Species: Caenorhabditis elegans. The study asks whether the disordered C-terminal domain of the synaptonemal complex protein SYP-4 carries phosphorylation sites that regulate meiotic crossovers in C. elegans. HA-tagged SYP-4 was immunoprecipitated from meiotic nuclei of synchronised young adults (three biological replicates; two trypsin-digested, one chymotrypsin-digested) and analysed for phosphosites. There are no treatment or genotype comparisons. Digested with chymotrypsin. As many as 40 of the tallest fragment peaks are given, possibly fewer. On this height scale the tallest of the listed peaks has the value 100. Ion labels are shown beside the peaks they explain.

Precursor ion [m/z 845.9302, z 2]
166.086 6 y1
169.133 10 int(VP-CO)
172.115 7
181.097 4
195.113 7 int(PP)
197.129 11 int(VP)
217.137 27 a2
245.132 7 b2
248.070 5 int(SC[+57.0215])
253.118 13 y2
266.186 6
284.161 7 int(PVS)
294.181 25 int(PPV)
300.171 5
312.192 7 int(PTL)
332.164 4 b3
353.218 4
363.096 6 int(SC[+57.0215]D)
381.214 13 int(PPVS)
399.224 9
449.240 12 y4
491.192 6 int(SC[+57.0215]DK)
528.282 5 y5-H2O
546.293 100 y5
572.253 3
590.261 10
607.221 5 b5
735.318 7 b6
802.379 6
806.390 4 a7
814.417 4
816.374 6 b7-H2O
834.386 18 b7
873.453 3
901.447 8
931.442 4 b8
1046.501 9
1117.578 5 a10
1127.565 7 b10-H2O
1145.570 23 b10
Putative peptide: MISC[+57.0215]DKVPTLPPVSF (prob. 0.99)
Elemental formula: C76H123N17O22S2; Calculated monoisotopic mass: 1689.8470 Da; Precursor mass error: -0.7 ppm; Share of listed intensity explained: 81%; Cleavages seen: 10 of 14; Neutral mass: 1689.846 Da; Order not fixed by the main ion series: M1-I2, C4-D5, T9-L10, P12-V13